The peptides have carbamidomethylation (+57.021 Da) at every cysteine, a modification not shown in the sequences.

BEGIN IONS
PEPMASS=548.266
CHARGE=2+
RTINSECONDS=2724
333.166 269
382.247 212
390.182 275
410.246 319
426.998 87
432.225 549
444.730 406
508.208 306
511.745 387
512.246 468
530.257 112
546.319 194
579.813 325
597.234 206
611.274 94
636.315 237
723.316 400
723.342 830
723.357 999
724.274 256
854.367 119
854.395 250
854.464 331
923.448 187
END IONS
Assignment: AGIMSVFYAH
Conf.: 0.85
Other candidates: none
Molecular formula: C51H74N12O13S | Theoretical neutral mass: 1094.5219 Da | Explained intensity: 20% | Protein match: Protein tyrosine phosphatase CtpA (ctpA, A0A0H3C5L5) | Residues: 130-139 | Neutral mass: 1094.517 Da | Residues whose order the peaks leave open: A1-I3, V6-F7, Y8-H10
Ion assignments: 390.182: y3; 636.315: y5; 723.342: y6; 854.395: y7

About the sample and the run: The material is from Caulobacter vibrioides NA1000. Conditions of this sample: strain: NA1000; medium: PYE. Digestion of the proteins employed trypsin. The measurements were made on timsTOF Pro.